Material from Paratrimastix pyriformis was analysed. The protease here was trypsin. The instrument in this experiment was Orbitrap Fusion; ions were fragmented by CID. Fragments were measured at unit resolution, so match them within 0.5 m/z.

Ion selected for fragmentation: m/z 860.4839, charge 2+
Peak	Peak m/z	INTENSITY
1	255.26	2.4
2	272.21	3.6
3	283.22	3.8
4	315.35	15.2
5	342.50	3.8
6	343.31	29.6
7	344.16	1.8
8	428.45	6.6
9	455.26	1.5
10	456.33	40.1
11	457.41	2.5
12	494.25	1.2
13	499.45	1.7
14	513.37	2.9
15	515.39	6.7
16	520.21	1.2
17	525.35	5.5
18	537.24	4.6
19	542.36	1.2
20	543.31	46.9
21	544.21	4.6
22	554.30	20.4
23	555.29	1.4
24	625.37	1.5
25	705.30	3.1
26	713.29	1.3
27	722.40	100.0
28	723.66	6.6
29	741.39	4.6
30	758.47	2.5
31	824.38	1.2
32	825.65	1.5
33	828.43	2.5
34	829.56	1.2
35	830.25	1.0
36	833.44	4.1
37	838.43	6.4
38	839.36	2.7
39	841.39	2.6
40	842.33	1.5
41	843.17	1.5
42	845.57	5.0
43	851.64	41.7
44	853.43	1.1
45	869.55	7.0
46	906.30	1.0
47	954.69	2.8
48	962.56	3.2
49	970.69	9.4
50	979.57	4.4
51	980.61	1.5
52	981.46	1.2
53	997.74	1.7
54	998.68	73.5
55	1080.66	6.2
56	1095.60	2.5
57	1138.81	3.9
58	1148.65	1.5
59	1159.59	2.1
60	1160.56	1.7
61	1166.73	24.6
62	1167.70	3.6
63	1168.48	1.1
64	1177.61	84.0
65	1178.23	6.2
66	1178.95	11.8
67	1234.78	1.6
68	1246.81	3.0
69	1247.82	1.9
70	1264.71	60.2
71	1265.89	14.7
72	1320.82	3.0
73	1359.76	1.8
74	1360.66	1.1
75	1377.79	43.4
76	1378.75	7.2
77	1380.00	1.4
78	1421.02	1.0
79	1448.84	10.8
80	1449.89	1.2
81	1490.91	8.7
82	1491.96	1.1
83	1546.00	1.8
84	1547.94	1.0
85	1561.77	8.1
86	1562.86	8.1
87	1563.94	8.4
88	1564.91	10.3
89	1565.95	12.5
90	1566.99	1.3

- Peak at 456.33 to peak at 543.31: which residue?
  The two peaks differ by 86.98; this matches serine (S), residue mass 87.03.

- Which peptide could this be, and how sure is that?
  (+229.16)-LLSPTQEPAPGQPR - 99%

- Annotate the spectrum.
  722.40 y7 | 1177.61 y11 | 998.68 b7 | 1264.71 y12 | 543.31 b3 | 1377.79 y13 | 851.64 p-18^2 | 456.33 b2 | 343.31 b1 | 1166.73 b9 | 554.30 y5 | 315.35 a1 | 1265.89 y12 M+1 | 1448.84 b12 | 970.69 a7 | 1378.75 y13 M+1 | 869.55 b6 | 515.39 a3 | 428.45 a2 | 1080.66 y10 | 525.35 b3-18 | 544.21 b3 M+1 | 537.24 y5-17 | 741.39 b5 | 979.57 y9 | 833.44 y8-18 | 1167.70 b9 M+1 | 272.21 y2 | 962.56 y9-17 | 1246.81 b10-17 | 1320.82 b11 | 1095.60 b8 | 255.26 y2-17 | 1159.59 y11-18 | 1247.82 b10-17 M+1 | 625.37 y6 | 555.29 y5 M+1 | 1449.89 b12 M+1

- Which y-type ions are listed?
  y2, y5, y6, y7, y9, y10, y11, y12 and y13.

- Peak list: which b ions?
  b1, b2, b3, b5, b6, b7, b8, b9, b11 and b12.